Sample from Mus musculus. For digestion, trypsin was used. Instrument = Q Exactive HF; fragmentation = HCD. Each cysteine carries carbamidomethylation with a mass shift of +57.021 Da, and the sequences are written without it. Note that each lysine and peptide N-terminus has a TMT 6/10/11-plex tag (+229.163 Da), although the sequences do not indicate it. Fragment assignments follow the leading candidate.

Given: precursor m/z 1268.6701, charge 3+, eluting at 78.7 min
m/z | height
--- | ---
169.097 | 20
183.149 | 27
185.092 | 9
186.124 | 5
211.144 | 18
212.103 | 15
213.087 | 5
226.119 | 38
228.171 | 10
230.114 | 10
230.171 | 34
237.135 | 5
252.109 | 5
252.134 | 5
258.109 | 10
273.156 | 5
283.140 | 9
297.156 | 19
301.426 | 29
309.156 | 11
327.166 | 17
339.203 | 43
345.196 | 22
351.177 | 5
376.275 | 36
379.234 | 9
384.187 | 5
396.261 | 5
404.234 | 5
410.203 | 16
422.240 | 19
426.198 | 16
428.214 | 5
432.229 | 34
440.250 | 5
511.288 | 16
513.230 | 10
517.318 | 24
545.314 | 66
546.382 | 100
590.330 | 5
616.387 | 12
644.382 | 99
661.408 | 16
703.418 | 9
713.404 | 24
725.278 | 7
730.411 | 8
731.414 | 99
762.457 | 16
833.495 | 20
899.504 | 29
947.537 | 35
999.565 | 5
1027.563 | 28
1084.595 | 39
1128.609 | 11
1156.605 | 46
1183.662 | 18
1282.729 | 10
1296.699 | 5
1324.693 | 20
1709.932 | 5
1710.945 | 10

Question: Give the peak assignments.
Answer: 376.275: y1, 546.382: y3, 661.408: y4, 762.457: y5, 833.495: y6, 947.537: y7, 1084.595: y8, 1183.662: y9, 1282.729: y10, 1709.932: y14, 345.196: b1, 432.229: b2, 545.314: b3, 644.382: b4, 731.414: b5, 899.504: b7, 1027.563: b8, 1156.605: b9, 1324.693: b11, 713.404: b5-H2O, 404.234: a2, 517.318: a3, 616.387: a4, 703.418: a5, 999.565: a8, 1128.609: a9, 1296.699: a11, 169.097: int(PA), 183.149: int(PL-CO), 185.092: int(SP), 211.144: int(PL), 212.103: int(QT-H2O), 226.119: int(PQ), 230.114: int(QT), 237.135: int(VH), 252.109: int(HN), 258.109: int(QE), 297.156: int(PAQ), 309.156: int(PQT-H2O), 327.166: int(PQT), 339.203: int(PLQ), 351.177: int(VHN), 379.234: int(PAPL), 384.187: int(SPAQ), 426.198: int(PAQE), 428.214: int(PQTT), 440.250: int(PLQT), 511.288: int(PLQTA), 230.171: whole tag, 1710.945: y14+i

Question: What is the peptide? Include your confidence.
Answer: N(deam)SLVSPAQEPAPLQTAMEPQTTVVHNATDGIK
How sure: 99%